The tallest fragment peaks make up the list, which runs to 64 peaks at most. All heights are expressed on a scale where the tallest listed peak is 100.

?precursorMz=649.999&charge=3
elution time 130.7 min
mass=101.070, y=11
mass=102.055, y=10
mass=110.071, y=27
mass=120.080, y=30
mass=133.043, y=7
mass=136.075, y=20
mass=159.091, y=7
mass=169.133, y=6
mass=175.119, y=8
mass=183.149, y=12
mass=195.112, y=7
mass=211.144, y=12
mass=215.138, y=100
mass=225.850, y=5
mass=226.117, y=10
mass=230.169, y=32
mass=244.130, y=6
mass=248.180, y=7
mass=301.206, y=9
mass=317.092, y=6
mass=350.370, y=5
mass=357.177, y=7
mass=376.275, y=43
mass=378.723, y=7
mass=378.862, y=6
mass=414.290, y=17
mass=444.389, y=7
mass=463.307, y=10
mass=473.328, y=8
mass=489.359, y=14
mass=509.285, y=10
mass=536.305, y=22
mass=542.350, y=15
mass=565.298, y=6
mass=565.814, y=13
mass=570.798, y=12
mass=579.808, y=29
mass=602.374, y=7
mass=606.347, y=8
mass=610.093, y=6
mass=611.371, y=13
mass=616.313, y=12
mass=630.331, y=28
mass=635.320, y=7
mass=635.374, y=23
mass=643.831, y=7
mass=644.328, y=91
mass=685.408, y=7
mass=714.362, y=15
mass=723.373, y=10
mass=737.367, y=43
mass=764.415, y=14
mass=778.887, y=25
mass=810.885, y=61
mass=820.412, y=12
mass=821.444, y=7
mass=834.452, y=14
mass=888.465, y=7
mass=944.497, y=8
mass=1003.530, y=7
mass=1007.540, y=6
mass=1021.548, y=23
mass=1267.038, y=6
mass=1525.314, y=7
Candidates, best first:
1) [+229.1629]-AIQYGTGTHEWM[+15.9949]LPV: 99%
Calculated monoisotopic mass: 1946.9763 Da | Backbone bonds with an ion: 9 of 14 | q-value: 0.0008 | Species: Felis catus | Neutral mass: 1946.975 Da
Labelled peaks: {"imm. Q": 101.070, "imm. E": 102.055, "imm. H": 110.071, "imm. Y": 136.075, "imm. W": 159.091, "internal-LP-28": 183.149, "internal-LP": 211.144, "y2": 215.138, "whole tag": 230.169, "b1": 301.206, "b2": 414.290, "b3": 542.350, "b9-18^2+": 570.798, "b9^2+": 579.808, "b10-18^2+": 635.320, "b10^2+": 644.328, "b11^2+": 737.367, "b12^2+": 810.885, "b8-18": 1003.530, "b8": 1021.548}

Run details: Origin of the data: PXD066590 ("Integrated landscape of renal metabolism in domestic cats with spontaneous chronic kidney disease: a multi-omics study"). The analysed material came from Felis catus. Proteolytic enzyme: trypsin. The mass spectrometer was Orbitrap Fusion Lumos.